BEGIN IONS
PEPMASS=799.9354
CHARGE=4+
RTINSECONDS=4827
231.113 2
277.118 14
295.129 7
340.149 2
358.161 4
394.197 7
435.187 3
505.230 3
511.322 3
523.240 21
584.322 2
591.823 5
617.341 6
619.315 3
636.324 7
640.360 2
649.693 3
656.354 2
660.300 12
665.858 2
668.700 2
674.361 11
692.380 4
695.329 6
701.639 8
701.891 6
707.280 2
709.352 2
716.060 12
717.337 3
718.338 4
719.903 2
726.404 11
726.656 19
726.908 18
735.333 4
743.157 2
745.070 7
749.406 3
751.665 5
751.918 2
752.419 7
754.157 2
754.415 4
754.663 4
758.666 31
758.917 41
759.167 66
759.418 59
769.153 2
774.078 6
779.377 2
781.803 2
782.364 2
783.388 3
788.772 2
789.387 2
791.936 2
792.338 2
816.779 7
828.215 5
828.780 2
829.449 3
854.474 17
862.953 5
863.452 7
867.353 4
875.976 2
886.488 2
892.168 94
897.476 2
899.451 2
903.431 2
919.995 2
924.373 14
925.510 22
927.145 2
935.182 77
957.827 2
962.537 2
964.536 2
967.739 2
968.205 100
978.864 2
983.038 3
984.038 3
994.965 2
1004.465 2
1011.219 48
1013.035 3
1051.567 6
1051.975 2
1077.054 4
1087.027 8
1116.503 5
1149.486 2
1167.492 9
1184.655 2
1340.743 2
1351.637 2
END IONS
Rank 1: IDIRAIREKEASGVPDVPGAASSKLLEVEF (confidence 90%)
Formula: C141H234N38O46
Explained intensity: 52%
Backbone bonds with an ion: 14 of 29
Neutral mass: 3195.712 Da
Stretches of unproven order: I1-D16
Annotation:
| m/z | ion |
|---|---|
| 295.13 | y2 +EF |
| 394.20 | y3 +V |
| 523.24 | y4 +E |
| 636.32 | y5 +L |
| 749.41 | y6 +L |
| 964.54 | y8 +SK |
| 1051.57 | y9 +S |
| 674.36 | y13(2+) |
| 875.98 | b16(2+) |
| 584.32 | b16(3+) |
| 925.51 | b17(2+) +V |
| 617.34 | b17(3+) |
| 649.69 | b18(3+) +P |
| 668.70 | b19(3+) +G |
| 692.38 | b20(3+) +A |
| 716.06 | b21(3+) +A |
| 745.07 | b22(3+) +S |
| 774.08 | b23(3+) +S |
| 816.78 | b24(3+) +K |
| 854.47 | b25(3+) +L |
| 892.17 | b26(3+) +L |
| 935.18 | b27(3+) +E |
| 968.21 | b28(3+) +V |
| 1011.22 | b29(3+) +E |
| 277.12 | y2-H2O |
| 505.23 | y4-H2O |
| 340.15 | EVE-H2O internal |
| 358.16 | EVE internal |

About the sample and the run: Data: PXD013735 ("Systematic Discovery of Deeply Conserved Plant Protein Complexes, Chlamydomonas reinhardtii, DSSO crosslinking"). The specimen is from Chlamydomonas reinhardtii. Sample details: run type: fraction series; strain: UTEX 90; material: whole-cell native extract; treatment: DSSO crosslinking (0.5 mM, 1 hour); extract: size exclusion chromatography fraction of native extract; fraction: SEC fraction 15. The protease here was chymotrypsin. Spectra were acquired by CID fragmentation; the instrument was Orbitrap Fusion Lumos.